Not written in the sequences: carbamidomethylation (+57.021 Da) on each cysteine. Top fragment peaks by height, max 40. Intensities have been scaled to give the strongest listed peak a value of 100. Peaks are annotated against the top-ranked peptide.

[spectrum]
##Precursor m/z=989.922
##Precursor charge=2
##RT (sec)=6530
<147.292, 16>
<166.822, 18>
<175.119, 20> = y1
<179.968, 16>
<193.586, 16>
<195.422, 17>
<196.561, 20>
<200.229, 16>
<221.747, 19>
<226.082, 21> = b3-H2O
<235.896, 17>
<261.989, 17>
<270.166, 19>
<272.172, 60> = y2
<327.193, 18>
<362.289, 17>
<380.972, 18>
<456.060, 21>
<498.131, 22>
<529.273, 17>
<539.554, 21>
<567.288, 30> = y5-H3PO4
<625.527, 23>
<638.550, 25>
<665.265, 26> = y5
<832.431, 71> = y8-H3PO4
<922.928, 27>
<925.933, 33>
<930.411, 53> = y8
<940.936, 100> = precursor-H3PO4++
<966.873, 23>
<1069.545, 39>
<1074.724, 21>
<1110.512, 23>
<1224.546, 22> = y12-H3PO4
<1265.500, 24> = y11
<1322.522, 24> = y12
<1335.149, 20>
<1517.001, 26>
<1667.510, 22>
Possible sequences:
* GEGVSQVGPGT[+79.9663]PPAPES[+79.9663]PR | strong
Modifications: phosphorylation on T11 and phosphorylation on S17
Elemental formula: C77H125N23O34P2
Calculated monoisotopic mass: 1977.8235 Da
Matched intensity: 43%
Backbone bonds with an ion: 6 of 18
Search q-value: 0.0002
Species: Mus musculus
Residues the ladder does not order: G1-V7, P9-T11, P12-A14, P15-S17

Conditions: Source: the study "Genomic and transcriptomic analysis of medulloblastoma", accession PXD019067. The biological material was derived from Mus musculus. Conditions of this sample: material: cerebellar neural progenitor cells (primary culture); extract: phosphopeptides. Protease for the digest: trypsin. Instrument used: LTQ Orbitrap Elite.